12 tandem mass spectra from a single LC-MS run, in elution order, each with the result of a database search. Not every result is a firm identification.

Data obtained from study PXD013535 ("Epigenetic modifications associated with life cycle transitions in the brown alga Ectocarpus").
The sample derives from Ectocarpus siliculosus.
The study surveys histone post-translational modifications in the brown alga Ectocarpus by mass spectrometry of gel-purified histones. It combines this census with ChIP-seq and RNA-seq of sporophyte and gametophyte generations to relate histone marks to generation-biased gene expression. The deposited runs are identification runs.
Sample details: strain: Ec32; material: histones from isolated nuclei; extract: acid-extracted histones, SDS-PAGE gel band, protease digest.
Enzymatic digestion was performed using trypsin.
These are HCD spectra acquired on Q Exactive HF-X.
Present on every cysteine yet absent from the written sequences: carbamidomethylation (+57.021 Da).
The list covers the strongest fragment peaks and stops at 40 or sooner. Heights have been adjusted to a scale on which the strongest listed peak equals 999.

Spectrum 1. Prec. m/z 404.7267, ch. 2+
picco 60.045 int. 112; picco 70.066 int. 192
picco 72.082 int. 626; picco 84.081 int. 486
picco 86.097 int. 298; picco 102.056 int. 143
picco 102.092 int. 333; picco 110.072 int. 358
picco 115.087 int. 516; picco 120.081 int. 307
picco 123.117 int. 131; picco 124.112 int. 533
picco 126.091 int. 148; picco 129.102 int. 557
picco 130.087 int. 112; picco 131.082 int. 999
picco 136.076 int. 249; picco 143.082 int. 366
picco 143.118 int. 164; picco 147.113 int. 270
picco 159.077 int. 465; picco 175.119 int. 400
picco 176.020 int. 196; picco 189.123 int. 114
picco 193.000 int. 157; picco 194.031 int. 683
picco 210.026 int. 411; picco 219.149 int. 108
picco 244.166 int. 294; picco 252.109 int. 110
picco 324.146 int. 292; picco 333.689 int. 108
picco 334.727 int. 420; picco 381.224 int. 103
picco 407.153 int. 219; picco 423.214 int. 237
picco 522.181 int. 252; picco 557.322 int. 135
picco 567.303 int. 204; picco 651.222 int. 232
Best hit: AAVWHPK (near certain, 99%)
Formula: C39H57N11O8 | Calculated mass: 807.4392 Da | Source protein: protochlorophyllide reductase (POR, D8LBZ8) | Termini: one end was not made by the enzyme | Residues whose order the peaks leave open: none
Fragment ions:
- 70.066: Imm-P
- 72.082: Imm-V
- 84.081: Imm-K-NH3
- 110.072: Imm-H
- 115.087: a2
- 129.102: y1-H2O
- 130.087: y1-NH3
- 143.082: b2
- 147.113: y1
- 244.166: y2
- 333.689: y5++
- 381.224: y3
- 423.214: VWH internal
- 567.303: y4

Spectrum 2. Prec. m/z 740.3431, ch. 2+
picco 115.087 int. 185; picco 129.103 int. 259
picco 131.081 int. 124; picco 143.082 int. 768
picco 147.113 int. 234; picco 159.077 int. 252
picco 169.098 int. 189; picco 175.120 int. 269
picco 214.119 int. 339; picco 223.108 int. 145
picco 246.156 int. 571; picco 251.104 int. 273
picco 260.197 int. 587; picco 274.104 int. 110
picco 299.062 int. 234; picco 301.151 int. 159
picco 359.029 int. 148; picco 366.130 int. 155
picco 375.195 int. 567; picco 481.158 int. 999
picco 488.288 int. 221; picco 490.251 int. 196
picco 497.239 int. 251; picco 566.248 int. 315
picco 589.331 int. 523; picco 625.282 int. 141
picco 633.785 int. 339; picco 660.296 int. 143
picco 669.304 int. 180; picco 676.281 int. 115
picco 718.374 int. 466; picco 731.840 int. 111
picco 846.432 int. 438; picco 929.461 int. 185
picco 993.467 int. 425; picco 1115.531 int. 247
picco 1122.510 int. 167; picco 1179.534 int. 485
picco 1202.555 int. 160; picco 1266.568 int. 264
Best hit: AAASGEM(+15.99)QETIEAR (near certain, 99%)
Formula: C58H98N18O25S | Calculated mass: 1478.6671 Da | Source protein: BolA protein (BolA, D8LTH4) | Termini: one end was not made by the enzyme | Residues whose order the peaks leave open: none
Fragment ions:
- 115.087: a2
- 131.081: AS-CO internal
- 143.082: b2
- 159.077: AS internal
- 175.120: y1
- 214.119: b3
- 246.156: y2
- 274.104: SGE internal
- 301.151: b4
- 375.195: y3
- 488.288: y4
- 497.239: y8++
- 589.331: y5
- 633.785: y11++
- 660.296: y12-H2O++
- 669.304: y12++
- 718.374: y6
- 846.432: y7
- 993.467: y8
- 1115.531: y10-CH4SO
- 1122.510: y9
- 1179.534: y10
- 1266.568: y11

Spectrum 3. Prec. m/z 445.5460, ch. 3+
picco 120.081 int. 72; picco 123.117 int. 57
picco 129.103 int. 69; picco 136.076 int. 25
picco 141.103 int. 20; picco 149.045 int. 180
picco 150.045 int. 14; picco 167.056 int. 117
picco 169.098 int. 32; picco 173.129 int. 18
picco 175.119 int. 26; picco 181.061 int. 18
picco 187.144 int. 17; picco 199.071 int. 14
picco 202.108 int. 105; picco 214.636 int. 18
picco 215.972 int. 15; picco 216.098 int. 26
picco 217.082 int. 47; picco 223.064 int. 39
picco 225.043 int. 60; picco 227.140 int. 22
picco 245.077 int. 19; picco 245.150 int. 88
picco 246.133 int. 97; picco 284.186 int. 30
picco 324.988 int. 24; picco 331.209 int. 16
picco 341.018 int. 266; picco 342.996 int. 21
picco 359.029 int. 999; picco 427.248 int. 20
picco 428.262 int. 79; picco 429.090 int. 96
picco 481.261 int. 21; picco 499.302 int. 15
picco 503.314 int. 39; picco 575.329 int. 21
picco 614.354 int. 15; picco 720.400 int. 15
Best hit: DEEEEKFPGVR (very likely, 90%)
Formula: C57H87N15O22 | Calculated mass: 1333.6150 Da | Source protein: Uncharacterized protein (Esi_0020_0174, D8LI04) | Termini: one end was not made by the enzyme | Residues whose order the peaks leave open: D1-E2, E4-K6, G9-V10
Fragment ions:
- 120.081: Imm-F
- 175.119: y1
- 214.636: y4++
- 217.082: a2
- 245.077: b2
- 331.209: y3
- 428.262: y4
- 481.261: y8++
- 575.329: y5

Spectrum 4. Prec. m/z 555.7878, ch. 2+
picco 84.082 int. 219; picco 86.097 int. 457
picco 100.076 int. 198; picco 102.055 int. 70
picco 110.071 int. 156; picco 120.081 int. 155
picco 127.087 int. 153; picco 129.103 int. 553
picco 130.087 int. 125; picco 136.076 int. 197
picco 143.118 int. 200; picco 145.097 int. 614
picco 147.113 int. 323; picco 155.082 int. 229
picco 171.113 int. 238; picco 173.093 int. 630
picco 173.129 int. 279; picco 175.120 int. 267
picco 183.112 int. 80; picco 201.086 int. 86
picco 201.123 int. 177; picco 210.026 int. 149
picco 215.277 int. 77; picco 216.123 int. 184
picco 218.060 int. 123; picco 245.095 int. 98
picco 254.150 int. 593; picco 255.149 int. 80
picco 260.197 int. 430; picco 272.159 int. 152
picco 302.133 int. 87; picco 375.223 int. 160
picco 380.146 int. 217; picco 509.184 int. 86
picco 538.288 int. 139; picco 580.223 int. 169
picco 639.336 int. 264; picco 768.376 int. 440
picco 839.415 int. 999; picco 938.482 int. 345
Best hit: ATVAETYDIK (near certain, 99%)
Formula: C49H79N11O18 | Calculated mass: 1109.5605 Da | Source protein: inorganic diphosphatase (IPY, D7FKG7) | Termini: one end was not made by the enzyme | Residues whose order the peaks leave open: A1-T2
Fragment ions:
- 84.082: Imm-K-NH3
- 86.097: Imm-L/I
- 102.055: Imm-E
- 129.103: y1-H2O
- 130.087: y1-NH3
- 136.076: Imm-Y
- 143.118: VA-CO internal
- 145.097: a2
- 147.113: y1
- 155.082: b2-H2O
- 171.113: VA internal
- 173.093: b2
- 173.129: TV-CO internal
- 183.112: TV-H2O internal
- 201.086: AE internal
- 201.123: TV internal
- 254.150: b3-H2O
- 260.197: y2
- 272.159: b3
- 302.133: AET internal
- 375.223: y3
- 380.146: TYD internal
- 538.288: y4
- 639.336: y5
- 768.376: y6
- 839.415: y7
- 938.482: y8

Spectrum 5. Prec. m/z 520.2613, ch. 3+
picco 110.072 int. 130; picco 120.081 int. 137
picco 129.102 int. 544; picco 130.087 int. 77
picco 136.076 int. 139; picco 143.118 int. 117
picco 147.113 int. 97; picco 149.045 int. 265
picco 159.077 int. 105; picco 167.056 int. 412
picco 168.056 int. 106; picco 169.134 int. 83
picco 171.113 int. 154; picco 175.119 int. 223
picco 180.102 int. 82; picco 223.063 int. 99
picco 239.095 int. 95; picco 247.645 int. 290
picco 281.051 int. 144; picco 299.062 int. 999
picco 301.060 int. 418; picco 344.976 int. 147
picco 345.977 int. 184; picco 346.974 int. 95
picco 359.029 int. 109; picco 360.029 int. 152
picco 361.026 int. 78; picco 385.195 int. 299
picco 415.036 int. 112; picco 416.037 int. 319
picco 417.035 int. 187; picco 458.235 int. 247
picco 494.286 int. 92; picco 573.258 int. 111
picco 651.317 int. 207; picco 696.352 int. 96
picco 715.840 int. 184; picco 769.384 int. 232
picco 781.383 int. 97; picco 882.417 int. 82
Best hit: KEMVEFVSN(+0.98)YRR (likely, 80%)
Fragment ions:
- 120.081: Imm-F
- 136.076: Imm-Y
- 175.119: y1
- 247.645: y3++
- 494.286: y3
- 651.317: y10++
- 696.352: y5
- 715.840: y11++

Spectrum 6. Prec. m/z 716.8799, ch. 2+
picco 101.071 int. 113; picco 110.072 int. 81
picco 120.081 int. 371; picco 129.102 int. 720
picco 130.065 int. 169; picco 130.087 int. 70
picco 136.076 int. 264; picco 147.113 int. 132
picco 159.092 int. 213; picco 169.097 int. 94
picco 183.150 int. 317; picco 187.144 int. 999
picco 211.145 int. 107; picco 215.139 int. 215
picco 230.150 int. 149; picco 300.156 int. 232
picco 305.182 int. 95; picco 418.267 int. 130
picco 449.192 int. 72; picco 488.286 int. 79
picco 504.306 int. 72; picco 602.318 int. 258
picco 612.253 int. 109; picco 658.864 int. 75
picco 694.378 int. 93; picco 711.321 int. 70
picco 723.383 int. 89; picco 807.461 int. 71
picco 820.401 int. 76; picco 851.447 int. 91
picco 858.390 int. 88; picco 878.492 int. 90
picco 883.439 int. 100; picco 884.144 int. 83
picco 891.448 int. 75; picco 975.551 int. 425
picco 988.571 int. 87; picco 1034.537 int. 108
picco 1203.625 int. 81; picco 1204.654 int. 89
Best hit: ADLVTITDADIKAS (very likely, 85%)
Formula: C61H105N15O24 | Calculated mass: 1431.7457 Da | Source protein: CbbX (cbbX, D1J7C8) | Termini: one end was not made by the enzyme | Residues whose order the peaks leave open: A1-L3, T5-I6, T7-D10, K12-S14
Fragment ions:
- 300.156: b3
- 305.182: y3
- 418.267: y4
- 820.401: y8
- 1034.537: y10

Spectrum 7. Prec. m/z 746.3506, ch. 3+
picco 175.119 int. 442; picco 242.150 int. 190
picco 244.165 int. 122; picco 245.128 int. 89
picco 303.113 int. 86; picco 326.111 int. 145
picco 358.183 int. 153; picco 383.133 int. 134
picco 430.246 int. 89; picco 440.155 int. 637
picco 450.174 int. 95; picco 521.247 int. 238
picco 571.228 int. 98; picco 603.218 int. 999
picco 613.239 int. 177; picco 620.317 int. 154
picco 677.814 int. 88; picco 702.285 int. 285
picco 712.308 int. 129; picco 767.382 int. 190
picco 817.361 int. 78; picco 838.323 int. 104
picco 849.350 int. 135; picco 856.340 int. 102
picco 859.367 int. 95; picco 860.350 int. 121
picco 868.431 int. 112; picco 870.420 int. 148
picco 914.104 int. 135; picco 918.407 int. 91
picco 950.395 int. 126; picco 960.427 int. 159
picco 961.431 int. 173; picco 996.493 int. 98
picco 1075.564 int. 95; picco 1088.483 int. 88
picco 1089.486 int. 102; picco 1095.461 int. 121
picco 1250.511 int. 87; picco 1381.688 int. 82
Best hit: HQ(+0.98)QSGDTTPFYDPFKGWPK (long shot, 20%) / HQQ(+0.98)SGDTTPFYDPFKGWPK (long shot, 10%)
Fragment ions, assuming the first:
- 244.165: y2
- 430.246: y3
- 838.323: b8-H2O
- 856.340: b8
- 1381.688: y11

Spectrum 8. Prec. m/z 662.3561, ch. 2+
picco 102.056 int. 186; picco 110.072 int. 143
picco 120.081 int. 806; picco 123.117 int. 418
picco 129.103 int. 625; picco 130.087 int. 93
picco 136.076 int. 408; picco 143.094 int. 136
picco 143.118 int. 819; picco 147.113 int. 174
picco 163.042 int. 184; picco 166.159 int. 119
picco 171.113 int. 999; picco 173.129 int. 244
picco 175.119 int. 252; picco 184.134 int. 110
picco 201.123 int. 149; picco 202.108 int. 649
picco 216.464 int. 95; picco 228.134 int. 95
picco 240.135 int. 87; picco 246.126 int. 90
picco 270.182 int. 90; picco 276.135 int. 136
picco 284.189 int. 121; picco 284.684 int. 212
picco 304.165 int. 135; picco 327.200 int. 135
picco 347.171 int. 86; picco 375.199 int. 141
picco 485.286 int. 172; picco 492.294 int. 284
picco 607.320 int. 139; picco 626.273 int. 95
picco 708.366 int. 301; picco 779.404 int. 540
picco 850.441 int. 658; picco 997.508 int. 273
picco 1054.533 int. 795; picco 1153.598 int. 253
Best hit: AVVGFAATDLGFR (near certain, 99%)
Formula: C61H94N16O17 | Calculated mass: 1322.6983 Da | Source protein: Light harvesting complex protein (LHCP34, D7FWB9) | Termini: one end was not made by the enzyme | Residues whose order the peaks leave open: A1-V2, L10-F12
Fragment ions:
- 120.081: Imm-F
- 143.118: a2
- 171.113: b2
- 175.119: y1
- 270.182: b3
- 276.135: GFA internal
- 304.165: VGF internal
- 327.200: b4
- 347.171: GFAA internal
- 492.294: y4
- 607.320: y5
- 708.366: y6
- 779.404: y7
- 850.441: y8
- 997.508: y9
- 1054.533: y10
- 1153.598: y11

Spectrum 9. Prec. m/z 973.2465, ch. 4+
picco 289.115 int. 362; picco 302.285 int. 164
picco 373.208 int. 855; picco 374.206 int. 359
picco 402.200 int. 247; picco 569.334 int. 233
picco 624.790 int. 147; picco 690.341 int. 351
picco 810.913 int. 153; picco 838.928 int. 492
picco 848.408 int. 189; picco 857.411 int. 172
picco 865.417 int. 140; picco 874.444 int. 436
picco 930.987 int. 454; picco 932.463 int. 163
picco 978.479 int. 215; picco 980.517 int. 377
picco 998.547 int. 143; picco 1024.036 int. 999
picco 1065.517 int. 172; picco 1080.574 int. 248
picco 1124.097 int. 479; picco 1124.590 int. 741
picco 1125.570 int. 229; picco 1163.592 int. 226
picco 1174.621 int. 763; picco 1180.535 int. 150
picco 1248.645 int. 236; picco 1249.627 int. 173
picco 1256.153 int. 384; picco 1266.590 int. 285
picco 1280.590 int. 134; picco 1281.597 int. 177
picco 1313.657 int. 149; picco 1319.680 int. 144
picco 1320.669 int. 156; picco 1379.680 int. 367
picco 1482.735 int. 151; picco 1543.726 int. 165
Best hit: SSNIN(+0.98)GKLSYSNLYTSISVLAGHYASYGPKFPVPEK (very likely, 90%)
Formula: C178H269N43O55 | Calculated mass: 3888.9574 Da | Source protein: Photosystem II 11 kDa protein (PSB, D8LJ72) | Residues whose order the peaks leave open: S1-N3, N5-Y10, S11-N12, G22-H23, S26-Y27, G28-F31, P32-V33, P34-K36
Fragment ions:
- 289.115: b3
- 373.208: y3
- 374.206: a4
- 402.200: b4
- 569.334: y5
- 624.790: b12-H2O++
- 690.341: b13++
- 838.928: y15++
- 857.411: b16-NH3++
- 874.444: y16++
- 930.987: y17++
- 980.517: y18++
- 998.547: y9
- 1024.036: y19++
- 1065.517: b10
- 1080.574: y20++
- 1124.097: y21++
- 1124.590: y21++ 13C
- 1163.592: y32+++
- 1174.621: y22++
- 1248.645: y11
- 1256.153: y23++
- 1266.590: b12
- 1319.680: y12
- 1379.680: b13
- 1482.735: y13

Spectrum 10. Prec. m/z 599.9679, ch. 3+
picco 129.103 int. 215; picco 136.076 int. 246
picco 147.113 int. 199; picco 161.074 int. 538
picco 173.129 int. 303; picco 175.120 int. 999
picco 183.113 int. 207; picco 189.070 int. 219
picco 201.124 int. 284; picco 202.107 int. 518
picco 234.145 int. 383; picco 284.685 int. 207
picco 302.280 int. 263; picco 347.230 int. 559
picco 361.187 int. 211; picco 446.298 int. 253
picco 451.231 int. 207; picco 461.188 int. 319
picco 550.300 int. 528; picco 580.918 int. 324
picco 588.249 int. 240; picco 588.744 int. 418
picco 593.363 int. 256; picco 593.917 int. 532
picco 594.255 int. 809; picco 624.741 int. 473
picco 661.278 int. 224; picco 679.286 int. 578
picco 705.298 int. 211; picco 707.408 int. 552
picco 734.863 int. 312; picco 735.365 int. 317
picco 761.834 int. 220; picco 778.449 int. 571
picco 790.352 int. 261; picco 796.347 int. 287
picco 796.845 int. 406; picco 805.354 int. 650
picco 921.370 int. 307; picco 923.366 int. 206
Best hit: LSEPDIEDVANFVLSK, carrying a sodium ion in place of a proton (+21.982 Da) at an undetermined site (very likely, 90%)
Source protein: Cytochrome c6 (petJ, D1J772)
Fragment ions:
- 129.103: y1-H2O
- 147.113: y1
- 173.129: a2
- 183.113: b2-H2O
- 201.124: b2
- 234.145: y2
- 347.230: y3
- 361.187: NFV internal
- 446.298: y4
- 593.363: y5
- 707.408: y6
- 734.863: y13++
- 735.365: y13++ 13C
- 778.449: y7

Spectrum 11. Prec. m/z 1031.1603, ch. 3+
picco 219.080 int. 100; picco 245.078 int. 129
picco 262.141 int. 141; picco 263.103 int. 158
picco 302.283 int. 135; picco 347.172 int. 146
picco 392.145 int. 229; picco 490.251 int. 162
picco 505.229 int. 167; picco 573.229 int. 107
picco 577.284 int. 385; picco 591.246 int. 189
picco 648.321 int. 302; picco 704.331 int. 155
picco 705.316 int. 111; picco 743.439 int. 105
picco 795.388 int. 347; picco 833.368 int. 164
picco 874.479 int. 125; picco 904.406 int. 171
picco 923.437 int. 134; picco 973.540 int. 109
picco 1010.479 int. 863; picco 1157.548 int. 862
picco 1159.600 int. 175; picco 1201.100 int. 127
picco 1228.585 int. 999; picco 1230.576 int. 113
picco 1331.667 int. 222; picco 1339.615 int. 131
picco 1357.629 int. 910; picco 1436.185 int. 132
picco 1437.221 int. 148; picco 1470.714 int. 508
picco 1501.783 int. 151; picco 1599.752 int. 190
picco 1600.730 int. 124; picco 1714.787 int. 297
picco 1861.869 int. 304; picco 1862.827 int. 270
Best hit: M(+15.99)APDCVGDEVAKIADGLGDGEVMLLENVR via the M+2 peak (very likely, 90%)
Formula: C128H213N35O47S3 | Calculated mass: 3088.4515 Da | Source protein: Phosphoglycerate kinase (Esi_0151_0005, D8LFP9) | Residues whose order the peaks leave open: M1-A2, P3-D15, G16-L17, G18-D19, G20-E21, L25-R29
Fragment ions:
- 219.080: b2
- 743.439: y6
- 874.479: y7
- 973.540: y8
- 1159.600: y10
- 1230.576: b24++
- 1331.667: y12
- 1436.185: y27++
- 1501.783: y14
- 1599.752: y15-NH3

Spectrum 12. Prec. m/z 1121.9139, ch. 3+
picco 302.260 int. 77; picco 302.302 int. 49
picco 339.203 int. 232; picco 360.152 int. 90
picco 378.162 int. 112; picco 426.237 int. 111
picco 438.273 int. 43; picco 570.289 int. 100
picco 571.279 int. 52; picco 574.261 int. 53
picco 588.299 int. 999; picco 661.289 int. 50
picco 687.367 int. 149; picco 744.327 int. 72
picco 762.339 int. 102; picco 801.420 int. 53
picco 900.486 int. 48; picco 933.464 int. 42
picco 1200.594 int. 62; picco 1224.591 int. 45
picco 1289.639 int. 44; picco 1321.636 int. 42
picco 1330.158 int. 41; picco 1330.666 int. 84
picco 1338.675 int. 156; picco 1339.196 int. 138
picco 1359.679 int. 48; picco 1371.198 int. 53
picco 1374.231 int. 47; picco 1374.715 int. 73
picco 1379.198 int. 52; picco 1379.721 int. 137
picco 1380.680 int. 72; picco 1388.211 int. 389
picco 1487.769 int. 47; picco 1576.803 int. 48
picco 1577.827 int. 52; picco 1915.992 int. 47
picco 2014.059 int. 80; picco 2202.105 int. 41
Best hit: DSGKWSTPVQIAYETLVQTTNRTVVPLQSGS via the M+1 peak (toss-up, 60%)
Fragment ions:
- 339.203: PLQ internal
- 360.152: y4-H2O
- 378.162: y4
- 570.289: y6-H2O
- 571.279: y6-NH3
- 574.261: b5
- 588.299: y6
- 661.289: b6
- 687.367: y7
- 744.327: b7-H2O
- 762.339: b7
- 1330.158: b24-NH3++
- 1330.666: b24-NH3++ 13C
- 1338.675: b24++
- 1379.198: b25-H2O++
- 1379.721: b25-NH3++
- 1388.211: b25++
- 1487.769: y14